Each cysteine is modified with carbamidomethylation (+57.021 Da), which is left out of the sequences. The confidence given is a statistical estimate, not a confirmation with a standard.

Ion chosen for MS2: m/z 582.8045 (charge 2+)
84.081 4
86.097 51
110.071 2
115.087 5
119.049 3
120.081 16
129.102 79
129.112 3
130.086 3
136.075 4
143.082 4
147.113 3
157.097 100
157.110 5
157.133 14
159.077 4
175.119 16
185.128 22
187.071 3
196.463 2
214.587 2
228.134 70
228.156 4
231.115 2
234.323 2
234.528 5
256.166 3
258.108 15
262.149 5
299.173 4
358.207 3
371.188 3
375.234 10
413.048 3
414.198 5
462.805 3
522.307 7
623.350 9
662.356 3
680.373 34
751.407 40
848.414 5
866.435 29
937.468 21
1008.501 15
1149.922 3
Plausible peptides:
  [Carbamyl]-LAADAGTFLSR, probability 99%
Chemical formula: C50H81N15O17 | Mass error: +0.8 ppm | Intensity explained: 86%
Ion assignments:
86.097	imm(L/I)
115.087	internal AA-28
120.081	imm(F)
129.102	a1
129.112	imm(R)
143.082	internal AA
157.097	b1
157.110	y1-18
159.077	internal GT
175.119	y1
187.071	internal AD
228.134	b2
258.108	internal AAD
262.149	y2
299.173	b3
358.207	y3-17
375.234	y3
414.198	b4
522.307	y4
623.350	y5
662.356	y6-18
680.373	y6
751.407	y7
866.435	y8
937.468	y9
1008.501	y10

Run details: The analysed material came from Homo sapiens. The proteins underwent trypsin digestion. The fragmentation method was HCD.